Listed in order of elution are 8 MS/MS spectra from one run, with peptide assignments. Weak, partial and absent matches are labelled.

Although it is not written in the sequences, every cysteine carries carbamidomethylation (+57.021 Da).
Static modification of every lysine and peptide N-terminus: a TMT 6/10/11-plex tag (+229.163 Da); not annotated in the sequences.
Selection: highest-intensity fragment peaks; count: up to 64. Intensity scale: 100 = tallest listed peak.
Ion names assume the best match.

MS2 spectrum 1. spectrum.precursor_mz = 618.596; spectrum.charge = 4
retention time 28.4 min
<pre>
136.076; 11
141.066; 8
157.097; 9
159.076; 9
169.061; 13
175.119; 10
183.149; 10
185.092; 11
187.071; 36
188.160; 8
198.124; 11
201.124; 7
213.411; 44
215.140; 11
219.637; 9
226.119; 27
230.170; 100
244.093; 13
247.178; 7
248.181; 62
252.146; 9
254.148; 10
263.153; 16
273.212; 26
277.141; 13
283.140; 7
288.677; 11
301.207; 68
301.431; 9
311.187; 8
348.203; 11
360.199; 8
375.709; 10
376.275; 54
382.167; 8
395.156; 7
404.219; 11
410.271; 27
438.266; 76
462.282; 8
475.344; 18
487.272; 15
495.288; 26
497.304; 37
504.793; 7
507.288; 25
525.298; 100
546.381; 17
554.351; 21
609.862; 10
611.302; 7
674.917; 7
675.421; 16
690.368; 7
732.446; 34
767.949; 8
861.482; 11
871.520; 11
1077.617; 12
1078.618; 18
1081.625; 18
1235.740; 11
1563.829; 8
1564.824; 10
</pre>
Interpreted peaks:
525.298	b3
230.170	tag ion
438.266	b2
301.207	b1
376.275	y1
497.304	a3
187.071	int GE
732.446	y5
410.271	a2
226.119	int PQ
273.212	a1
507.288	b3-H2O
475.344	y2
546.381	y3
675.421	y4
263.153	b3(2+)
487.272	y16(4+)
244.093	int GEG
169.061	int GE-H2O
1235.740	y9
871.520	y6-NH3
198.124	int PQ-CO
404.219	b6(2+)
348.203	int PLH
185.092	int SP
375.709	b5(2+)
254.148	b3-H2O(2+)
609.862	y9-NH3(2+)
219.637	b2(2+)
157.097	int SP-CO
159.076	int GE-CO
767.949	y12(2+)
674.917	y10(2+)
504.793	y7-NH3(2+)
283.140	int PQG
690.368	int PLHRGE
Call: AHSPQGEGEIPLHRGEAVK via the M+1 peak
Confidence: 99%

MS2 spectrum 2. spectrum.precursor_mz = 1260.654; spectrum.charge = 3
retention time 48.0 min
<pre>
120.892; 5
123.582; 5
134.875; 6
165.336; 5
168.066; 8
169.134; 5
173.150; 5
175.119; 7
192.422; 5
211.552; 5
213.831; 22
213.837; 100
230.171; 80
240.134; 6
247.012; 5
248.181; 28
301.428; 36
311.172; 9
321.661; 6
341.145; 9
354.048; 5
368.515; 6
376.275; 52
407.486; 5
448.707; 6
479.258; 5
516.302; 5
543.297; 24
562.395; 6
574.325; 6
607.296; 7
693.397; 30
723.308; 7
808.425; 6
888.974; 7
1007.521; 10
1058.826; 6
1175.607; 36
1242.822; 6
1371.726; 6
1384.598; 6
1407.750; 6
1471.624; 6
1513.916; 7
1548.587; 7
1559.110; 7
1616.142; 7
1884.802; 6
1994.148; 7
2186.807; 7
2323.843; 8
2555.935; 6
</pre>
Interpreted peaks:
230.171	tag ion
376.275	y1
1175.607	y9
693.397	y4
543.297	b3-CH4SO
1007.521	y7
341.145	int PEN
311.172	int VNP
607.296	b3
240.134	int PAA
808.425	y5
1371.726	y11
Call: M(+15.99)TEPSSVNPRPAAASVVQPENPVPAAQDTTDK via the M+1 peak
Confidence: 55%

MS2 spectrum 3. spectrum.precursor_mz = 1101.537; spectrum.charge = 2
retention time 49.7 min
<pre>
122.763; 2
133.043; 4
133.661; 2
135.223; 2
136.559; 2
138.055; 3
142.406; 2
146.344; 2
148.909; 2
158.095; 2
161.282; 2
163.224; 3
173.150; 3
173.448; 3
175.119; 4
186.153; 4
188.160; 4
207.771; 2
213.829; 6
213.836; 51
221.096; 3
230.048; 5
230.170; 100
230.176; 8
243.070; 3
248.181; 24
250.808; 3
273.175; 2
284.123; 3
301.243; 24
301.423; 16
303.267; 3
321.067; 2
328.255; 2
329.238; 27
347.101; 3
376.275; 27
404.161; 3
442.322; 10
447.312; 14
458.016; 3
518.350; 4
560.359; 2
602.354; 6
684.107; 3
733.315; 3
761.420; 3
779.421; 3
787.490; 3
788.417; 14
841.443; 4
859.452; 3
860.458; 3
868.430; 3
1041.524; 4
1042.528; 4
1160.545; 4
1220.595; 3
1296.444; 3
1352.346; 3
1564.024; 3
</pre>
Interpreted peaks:
230.170	tag ion
329.238	b1
376.275	y1
301.243	a1
447.312	y2
788.417	b5
442.322	b2
602.354	b3
1042.528	y7 iso1
1041.524	y7
1160.545	b9
841.443	y5
518.350	y3
133.043	imm(C(cam))
860.458	b6 iso1
859.452	b6
347.101	int CGE
Call: VLCGEAGEDAECYAAK via the M+1 peak
Confidence: 99%

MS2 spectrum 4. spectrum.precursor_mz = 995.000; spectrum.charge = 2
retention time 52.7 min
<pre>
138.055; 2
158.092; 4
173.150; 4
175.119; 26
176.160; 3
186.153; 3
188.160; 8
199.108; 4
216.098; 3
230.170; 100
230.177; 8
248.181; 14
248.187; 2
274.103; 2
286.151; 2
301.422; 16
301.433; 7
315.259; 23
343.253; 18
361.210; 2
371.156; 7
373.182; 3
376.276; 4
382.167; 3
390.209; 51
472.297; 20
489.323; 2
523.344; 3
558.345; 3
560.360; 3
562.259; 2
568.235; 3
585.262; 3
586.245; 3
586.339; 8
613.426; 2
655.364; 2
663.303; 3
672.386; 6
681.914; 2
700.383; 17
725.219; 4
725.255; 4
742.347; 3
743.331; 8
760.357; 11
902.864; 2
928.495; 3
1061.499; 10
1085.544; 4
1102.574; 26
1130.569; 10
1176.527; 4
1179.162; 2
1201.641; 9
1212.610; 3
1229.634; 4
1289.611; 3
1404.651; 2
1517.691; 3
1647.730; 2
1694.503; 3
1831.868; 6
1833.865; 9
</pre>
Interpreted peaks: none
Call: unassigned

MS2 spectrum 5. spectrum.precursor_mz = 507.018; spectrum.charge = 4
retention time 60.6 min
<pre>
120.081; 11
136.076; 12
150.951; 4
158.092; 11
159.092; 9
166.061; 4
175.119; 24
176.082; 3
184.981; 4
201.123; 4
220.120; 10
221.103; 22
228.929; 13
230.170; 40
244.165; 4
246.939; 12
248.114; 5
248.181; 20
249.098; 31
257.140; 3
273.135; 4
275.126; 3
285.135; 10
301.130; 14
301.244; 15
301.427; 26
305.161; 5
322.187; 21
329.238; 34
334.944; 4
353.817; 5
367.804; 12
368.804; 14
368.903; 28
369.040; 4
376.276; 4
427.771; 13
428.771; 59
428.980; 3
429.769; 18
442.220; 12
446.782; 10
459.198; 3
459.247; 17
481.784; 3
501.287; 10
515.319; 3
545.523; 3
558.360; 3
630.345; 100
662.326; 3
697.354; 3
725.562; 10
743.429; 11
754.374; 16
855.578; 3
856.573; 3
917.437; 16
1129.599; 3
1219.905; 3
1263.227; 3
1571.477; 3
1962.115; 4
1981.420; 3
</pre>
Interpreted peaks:
630.345	b3
230.170	tag ion
329.238	b1
175.119	y1
322.187	y2
459.247	y3
917.437	y7
754.374	y6
301.244	a1
301.130	int HY
136.076	imm(Y)
442.220	y3-NH3
743.429	b4
120.081	imm(F)
158.092	y1-NH3
285.135	int HF
159.092	imm(W)
305.161	y2-NH3
273.135	int HY-CO
697.354	y5
275.126	int HH
515.319	b2
459.198	int HYGT
257.140	int HF-CO
Call: VWDIVQHYGTHHFR via the M+1 peak
Confidence: 99%

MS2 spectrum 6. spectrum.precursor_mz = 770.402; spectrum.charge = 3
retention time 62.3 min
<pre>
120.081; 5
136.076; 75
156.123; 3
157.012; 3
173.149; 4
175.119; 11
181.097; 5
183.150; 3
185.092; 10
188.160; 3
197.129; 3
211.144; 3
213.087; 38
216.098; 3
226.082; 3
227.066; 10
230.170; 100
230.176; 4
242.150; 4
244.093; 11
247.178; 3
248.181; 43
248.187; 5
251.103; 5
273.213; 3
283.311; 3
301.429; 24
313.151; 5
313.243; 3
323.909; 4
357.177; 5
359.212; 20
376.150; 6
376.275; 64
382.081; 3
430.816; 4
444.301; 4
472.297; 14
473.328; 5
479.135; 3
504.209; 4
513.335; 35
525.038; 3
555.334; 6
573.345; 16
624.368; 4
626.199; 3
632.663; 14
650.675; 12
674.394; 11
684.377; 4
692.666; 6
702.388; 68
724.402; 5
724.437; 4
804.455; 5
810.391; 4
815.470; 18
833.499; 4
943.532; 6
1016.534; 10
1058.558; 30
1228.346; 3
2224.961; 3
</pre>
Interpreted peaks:
230.170	tag ion
136.076	imm(Y)
702.388	b4
376.275	y1
213.087	int PD
513.335	y2
1058.558	b7
359.212	b1
815.470	b5
573.345	b3
472.297	b2
244.093	int QD
674.394	a4
1016.534	y6
185.092	int PD-CO
376.150	int PDY
555.334	b3-H2O
943.532	b6
357.177	int LQD
804.455	y4
624.368	y3-NH3
684.377	b4-H2O
444.301	a2
242.150	int LQ
504.209	int PDYQ
216.098	int QD-CO
Call: ELTELQDYAPDYQHK via the M+1 peak
Confidence: 99%

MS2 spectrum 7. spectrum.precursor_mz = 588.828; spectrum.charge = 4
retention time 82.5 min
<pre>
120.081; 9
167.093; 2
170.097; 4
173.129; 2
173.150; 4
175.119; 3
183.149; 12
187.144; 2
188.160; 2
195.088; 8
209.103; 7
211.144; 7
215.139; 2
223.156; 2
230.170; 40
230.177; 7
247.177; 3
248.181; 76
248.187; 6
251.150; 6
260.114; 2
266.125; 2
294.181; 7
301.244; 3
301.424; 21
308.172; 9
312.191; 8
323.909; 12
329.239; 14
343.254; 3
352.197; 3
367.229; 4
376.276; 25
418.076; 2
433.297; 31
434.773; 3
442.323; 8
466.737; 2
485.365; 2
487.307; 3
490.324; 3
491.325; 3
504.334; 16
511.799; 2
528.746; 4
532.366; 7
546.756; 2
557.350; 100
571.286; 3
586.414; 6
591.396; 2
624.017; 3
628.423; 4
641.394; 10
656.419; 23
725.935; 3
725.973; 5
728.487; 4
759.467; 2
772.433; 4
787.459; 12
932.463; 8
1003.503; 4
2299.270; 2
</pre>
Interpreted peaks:
557.350	b3
230.170	tag ion
376.276	y1
656.419	b4
504.334	y2
329.239	b1
787.459	b5
641.394	y3
312.191	int PLT
932.463	y5
442.323	b2
294.181	int PLT-H2O
1003.503	y6
628.423	a4
772.433	y4
301.244	a1
352.197	int TLH
487.307	y2-NH3
466.737	y5(2+)
759.467	a5
Call: VLDVMPLTLHACMHQK via the M+1 peak
Confidence: 99%

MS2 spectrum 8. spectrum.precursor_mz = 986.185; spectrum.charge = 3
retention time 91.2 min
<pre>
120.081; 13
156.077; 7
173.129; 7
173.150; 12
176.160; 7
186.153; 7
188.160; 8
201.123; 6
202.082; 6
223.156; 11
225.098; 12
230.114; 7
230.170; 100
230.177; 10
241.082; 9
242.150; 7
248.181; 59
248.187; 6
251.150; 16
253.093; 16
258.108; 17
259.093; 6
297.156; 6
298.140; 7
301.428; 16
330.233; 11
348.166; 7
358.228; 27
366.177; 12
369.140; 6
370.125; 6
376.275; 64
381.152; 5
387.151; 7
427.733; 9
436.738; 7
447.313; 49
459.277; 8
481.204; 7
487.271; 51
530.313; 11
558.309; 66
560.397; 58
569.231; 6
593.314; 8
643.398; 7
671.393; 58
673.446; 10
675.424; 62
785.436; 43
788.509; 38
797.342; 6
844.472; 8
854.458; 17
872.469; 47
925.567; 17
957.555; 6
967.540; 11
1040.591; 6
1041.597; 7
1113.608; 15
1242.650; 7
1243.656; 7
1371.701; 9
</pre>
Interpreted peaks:
230.170	tag ion
558.309	b3
376.275	y1
675.424	y4
560.397	y3
671.393	b4
487.271	b2
447.313	y2
872.469	b6
785.436	b5
788.509	y5
358.228	b1
925.567	y6
854.458	b6-H2O
258.108	int QE
253.093	int DH
251.150	int HL
1113.608	b8
225.098	int DH-CO
366.177	int DHL
330.233	a1
967.540	b7-H2O
530.313	a3
223.156	int HL-CO
241.082	int EE-H2O
1371.701	b10
459.277	a2
844.472	a6
387.151	int QEE
1041.597	y7 iso1
242.150	int LQ
1243.656	b9 iso1
481.204	int DHLD
173.129	int SL-CO
230.114	int TQ
643.398	a4
1242.650	b9
202.082	int NS
369.140	int QEE-H2O
201.123	int SL
259.093	int EE
1040.591	y7
381.152	int QDH
Call: QEAINSLQEELDSTQDHLDLAK via the M+1 peak
Confidence: 98%

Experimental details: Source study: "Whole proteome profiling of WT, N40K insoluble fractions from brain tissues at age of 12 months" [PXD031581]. The material is from Mus musculus. Recorded for this sample: run type: fraction series; material: hippocampus; time: 12 months of age; extract: RIPA-insoluble fraction (8 M urea, 2% SDS); tmt mix: wild type and N40K transgenic; fraction: 33. For digestion, trypsin was used. Acquisition: HCD on Q Exactive HF.